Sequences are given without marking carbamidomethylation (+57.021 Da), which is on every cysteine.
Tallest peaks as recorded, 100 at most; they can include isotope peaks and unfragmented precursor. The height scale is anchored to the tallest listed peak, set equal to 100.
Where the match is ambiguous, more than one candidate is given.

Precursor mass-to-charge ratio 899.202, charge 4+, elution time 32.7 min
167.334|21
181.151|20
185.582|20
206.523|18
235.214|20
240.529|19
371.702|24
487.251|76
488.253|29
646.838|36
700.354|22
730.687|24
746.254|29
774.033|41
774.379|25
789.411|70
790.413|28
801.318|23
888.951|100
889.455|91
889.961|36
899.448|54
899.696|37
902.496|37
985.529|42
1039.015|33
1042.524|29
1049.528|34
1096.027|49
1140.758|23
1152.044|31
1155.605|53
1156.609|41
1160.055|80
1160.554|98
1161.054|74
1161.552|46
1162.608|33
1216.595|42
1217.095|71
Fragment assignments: 487.251 [y(4)] | 789.411 [y(7) +SSK] | 902.496 [y(8) +L] | 1049.528 [y(9) +M[Oxidation]] | 1162.608 [y(10) +L] | 1042.524 [b(10)] | 1155.605 [b(11) +I] | 646.838 [b(12)^2 +H] | 888.951 [b(16)^2] | 730.687 [b(20)^3] | 1160.055 [b(21)^2 +E] | 1216.595 [b(22)^2 +I] | 985.529 [y(9)-64] | 488.253 [y(4) iso1] | 790.413 [y(7) iso1] | 889.455 [b(16)^2 iso1] | 889.961 [b(16)^2 iso2] | 1156.609 [b(11) iso1] | 1160.554 [b(21)^2 iso1] | 1161.054 [b(21)^2 iso2] | 1161.552 [b(21)^2 iso3] | 1217.095 [b(22)^2 iso1]
Proposed peptides:
#1 RGNTVENASIIHIQNEPSDNEILM[Oxidation]LSSKPNEK (very likely, 90%)
PTMs: oxidation on M24; Formula: C150H249N45O55S; Monoisotopic mass: 3592.7791 Da; Intensity explained: 70%; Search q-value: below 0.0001; Species: Flavobacterium johnsoniae; Observed mass: 3592.779 Da; Residues whose order the peaks leave open: R1-I10, I13-E16, P17-N20, S26-K28, P29-K32

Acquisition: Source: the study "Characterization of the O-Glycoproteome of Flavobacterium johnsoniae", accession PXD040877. Species of origin: Flavobacterium johnsoniae UW101. Conditions of this sample: strain: UW101; extract: SDS-PAGE gel bands, trypsin digest. Cleavage enzyme: trypsin. Instrument of acquisition: Orbitrap Fusion Lumos.